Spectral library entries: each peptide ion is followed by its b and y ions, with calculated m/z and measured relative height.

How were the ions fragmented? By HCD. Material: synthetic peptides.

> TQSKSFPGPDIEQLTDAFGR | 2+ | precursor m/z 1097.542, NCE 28
230.114: 27 <b_2>; 317.146: 13 <b_3>; 445.241: 20 <b_4>; 450.246: 53 <y_4>; 532.273: 27 <b_5>; 679.341: 80 <b_6>; 939.473: 7 <y_17^2+>; 982.989: 27 <y_18^2+>; 1045.495: 13 <b_10>; 1149.590: 20 <y_10>;
1418.691: 7 <y_13>; 1515.744: 100 <y_14>

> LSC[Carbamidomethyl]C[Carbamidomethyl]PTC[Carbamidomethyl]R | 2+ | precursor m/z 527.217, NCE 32
175.119: 5 <y_1>; 201.123: 12 <b_2>; 335.150: 3 <y_2>; 347.144: 9 <y_5^2+>; 361.154: 3 <b_3>; 427.159: 19 <y_6^2+>; 436.197: 4 <y_3>; 470.675: 5 <y_7^2+>; 533.250: 100 <y_4>; 693.281: 55 <y_5>;
853.311: 45 <y_6>; 940.343: 39 <y_7>

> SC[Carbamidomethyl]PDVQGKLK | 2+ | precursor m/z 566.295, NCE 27
147.113: 6 <y_1>; 248.070: 49 <b_2>; 260.197: 3 <y_2>; 442.764: 51 <y_8^2+>; 445.313: 3 <y_4>; 522.779: 7 <y_9^2+>; 573.372: 4 <y_5>; 672.440: 5 <y_6>; 787.467: 3 <y_7>; 872.393: 3 <b_8>;
884.520: 100 <y_8>; 985.477: 4 <b_9>

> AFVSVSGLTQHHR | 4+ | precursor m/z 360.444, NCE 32
175.119: 100 <y_1>; 219.113: 88 <b_2>; 225.122: 15 <y_3^2+>; 289.151: 7 <y_4^2+>; 312.178: 60 <y_2>; 318.181: 27 <b_3>; 339.675: 56 <y_5^2+>; 396.217: 23 <y_6^2+>; 405.213: 19 <b_4>; 424.728: 38 <y_7^2+>;
449.237: 86 <y_3>; 468.244: 35 <y_8^2+>; 561.294: 5 <y_10^2+>; 577.295: 41 <y_4>; 678.343: 76 <y_5>; 935.481: 7 <y_8>

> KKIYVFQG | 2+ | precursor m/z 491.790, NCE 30
204.098: 77 <y_2>; 257.197: 30 <b_2>; 316.710: 5 <b_5^2+>; 351.166: 41 <y_3>; 370.281: 29 <b_3>; 390.244: 35 <b_6^2+>; 450.235: 4 <y_4>; 454.274: 29 <b_7^2+>; 533.345: 29 <b_4>; 613.298: 4 <y_5>;
632.413: 100 <b_5>; 726.382: 1 <y_6>; 779.481: 86 <b_6>; 854.477: 6 <y_7>